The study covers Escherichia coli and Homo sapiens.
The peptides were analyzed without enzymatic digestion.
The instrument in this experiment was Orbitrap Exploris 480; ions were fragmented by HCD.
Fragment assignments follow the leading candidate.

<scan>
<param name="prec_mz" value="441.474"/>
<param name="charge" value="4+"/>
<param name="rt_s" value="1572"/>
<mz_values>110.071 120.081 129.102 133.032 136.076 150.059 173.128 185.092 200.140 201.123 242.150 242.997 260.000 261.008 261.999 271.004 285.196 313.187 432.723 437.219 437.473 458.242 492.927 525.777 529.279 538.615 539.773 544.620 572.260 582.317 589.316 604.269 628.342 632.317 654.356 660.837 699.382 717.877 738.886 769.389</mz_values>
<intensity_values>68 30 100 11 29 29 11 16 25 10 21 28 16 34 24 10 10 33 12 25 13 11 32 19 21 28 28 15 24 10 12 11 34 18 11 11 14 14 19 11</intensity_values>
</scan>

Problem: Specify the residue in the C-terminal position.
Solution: Methionine, symbol M.

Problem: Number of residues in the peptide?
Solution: 15 amino acid residues.

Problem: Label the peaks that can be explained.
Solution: [(150.059, "y1 +M"), (572.260, "y4 +ERH"), (632.317, "y10++"), (458.242, "b9++"), (539.773, "b10++ +Y"), (660.837, "b12++ +LE"), (738.886, "b13++ +R"), (492.927, "b13+++"), (538.615, "b14+++ +H"), (437.219, "prec-NH3++++"), (110.071, "immonium H"), (136.076, "immonium Y"), (437.473, "prec-NH3++++ iso1")]

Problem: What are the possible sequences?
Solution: GARSQSARTYLERHM
How sure: 99%

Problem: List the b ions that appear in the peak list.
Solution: b9, b10, b12, b13 and b14.